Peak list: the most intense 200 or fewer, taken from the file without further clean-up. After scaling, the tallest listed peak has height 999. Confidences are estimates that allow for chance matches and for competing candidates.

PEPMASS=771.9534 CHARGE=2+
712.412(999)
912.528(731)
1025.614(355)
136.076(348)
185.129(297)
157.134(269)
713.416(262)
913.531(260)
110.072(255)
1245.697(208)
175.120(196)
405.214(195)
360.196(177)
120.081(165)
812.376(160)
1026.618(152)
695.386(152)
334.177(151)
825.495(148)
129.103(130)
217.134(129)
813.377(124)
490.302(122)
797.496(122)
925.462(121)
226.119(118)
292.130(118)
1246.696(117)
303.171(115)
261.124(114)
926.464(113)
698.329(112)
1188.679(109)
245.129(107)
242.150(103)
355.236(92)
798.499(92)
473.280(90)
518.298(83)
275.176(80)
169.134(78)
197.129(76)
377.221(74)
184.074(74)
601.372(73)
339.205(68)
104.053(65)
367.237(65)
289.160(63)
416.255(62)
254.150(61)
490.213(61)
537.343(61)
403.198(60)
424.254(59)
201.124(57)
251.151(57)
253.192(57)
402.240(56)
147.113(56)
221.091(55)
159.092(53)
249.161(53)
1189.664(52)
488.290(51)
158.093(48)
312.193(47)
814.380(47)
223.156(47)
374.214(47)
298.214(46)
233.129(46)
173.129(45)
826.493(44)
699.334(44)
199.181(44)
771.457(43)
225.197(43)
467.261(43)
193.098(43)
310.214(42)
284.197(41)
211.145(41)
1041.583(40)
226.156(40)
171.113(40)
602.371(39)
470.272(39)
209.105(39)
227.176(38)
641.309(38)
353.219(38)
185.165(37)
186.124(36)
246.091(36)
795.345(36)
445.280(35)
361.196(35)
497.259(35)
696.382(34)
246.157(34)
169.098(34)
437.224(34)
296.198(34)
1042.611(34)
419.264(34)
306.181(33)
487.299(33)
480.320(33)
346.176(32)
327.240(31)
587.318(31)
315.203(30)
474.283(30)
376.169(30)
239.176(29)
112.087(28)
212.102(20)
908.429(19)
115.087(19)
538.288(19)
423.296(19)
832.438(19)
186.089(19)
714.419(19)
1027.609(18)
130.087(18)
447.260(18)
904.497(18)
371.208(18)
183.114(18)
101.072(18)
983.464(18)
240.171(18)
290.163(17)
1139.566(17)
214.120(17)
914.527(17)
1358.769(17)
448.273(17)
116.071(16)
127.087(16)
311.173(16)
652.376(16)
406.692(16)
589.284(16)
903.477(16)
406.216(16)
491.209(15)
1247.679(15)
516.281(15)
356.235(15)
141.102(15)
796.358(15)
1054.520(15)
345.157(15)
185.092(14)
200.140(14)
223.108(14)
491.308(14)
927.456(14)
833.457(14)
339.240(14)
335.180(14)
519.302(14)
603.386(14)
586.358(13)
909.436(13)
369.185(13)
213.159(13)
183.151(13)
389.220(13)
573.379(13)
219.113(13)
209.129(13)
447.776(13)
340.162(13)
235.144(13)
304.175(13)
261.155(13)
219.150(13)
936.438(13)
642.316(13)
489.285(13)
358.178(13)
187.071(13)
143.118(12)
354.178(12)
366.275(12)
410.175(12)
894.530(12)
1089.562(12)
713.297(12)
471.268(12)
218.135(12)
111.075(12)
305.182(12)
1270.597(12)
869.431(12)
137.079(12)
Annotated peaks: 175.12: y1; 246.16: y2; 374.21: y3; 487.30: y4; 712.41: y6; 825.50: y7; 912.53: y8; 1025.61: y9; 1188.68: y10; 1245.70: y11; 1358.77: y12; 185.13: b2; 298.21: b3; 355.24: b4; 518.30: b5; 158.09: y1-17; 470.27: y4-17; 695.39: y6-17; 157.13: a2; 327.24: a4; 490.30: a5; 143.12: internal LG-28; 171.11: internal LG; 173.13: internal IS-28; 183.11: internal IS-18; 183.15: internal IP-28; 193.10: internal GY-28; 199.18: internal LL-28; 201.12: internal IS; 211.15: internal IP; 221.09: internal GY; 226.12: internal PQ; 227.18: internal LL; 242.15: internal QL; 284.20: internal LLG; 334.18: internal LGY; 339.21: internal IPQ; 447.26: internal LLGY; 467.26: internal PQLQ; 101.07: Imm-Q; 112.09: Imm-R-17; 136.08: Imm-Y; 137.08: Imm-Y M+1; 335.18: internal LGY M+1; 491.31: a5 M+1; 519.30: b5 M+1; 713.42: y6 M+1; 714.42: y6 M+2; 826.49: y7 M+1; 913.53: y8 M+1; 914.53: y8 M+2; 1026.62: y9 M+1; 1246.70: y11 M+1
Matches:
  ALLGYISIPQLQAR, 99%
PTMs: none
Formula: C71H119N19O19
Calculated mass: 1541.8930 Da
Explained intensity: 50%
Bond coverage: 11 of 13
From protein: Cystathionine beta-synthase (NCU07466, Q7SD40)
Protein positions: 78-91
Organism: Neurospora crassa
Precursor neutral mass: 1541.892 Da
Residues the ladder does not order: A1-L2, P9-Q10

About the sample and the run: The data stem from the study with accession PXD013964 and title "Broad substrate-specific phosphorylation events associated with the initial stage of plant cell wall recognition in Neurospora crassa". The biological material was derived from Neurospora crassa. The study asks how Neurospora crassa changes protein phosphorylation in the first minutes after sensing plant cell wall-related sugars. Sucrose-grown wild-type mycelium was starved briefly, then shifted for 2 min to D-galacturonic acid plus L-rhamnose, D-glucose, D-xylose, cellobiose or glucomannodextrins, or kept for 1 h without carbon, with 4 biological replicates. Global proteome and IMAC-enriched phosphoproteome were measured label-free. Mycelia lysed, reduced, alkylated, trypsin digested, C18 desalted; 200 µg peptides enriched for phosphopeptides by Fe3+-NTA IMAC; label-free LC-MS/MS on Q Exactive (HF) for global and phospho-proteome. Recorded for this sample: strain: FGSC 2489; genotype: wild type; medium: Vogel's salts, pre-grown on 2% sucrose; treatment: cellobiose; dose: 0.5%; time: 2 minute. The peptides result from digestion with trypsin.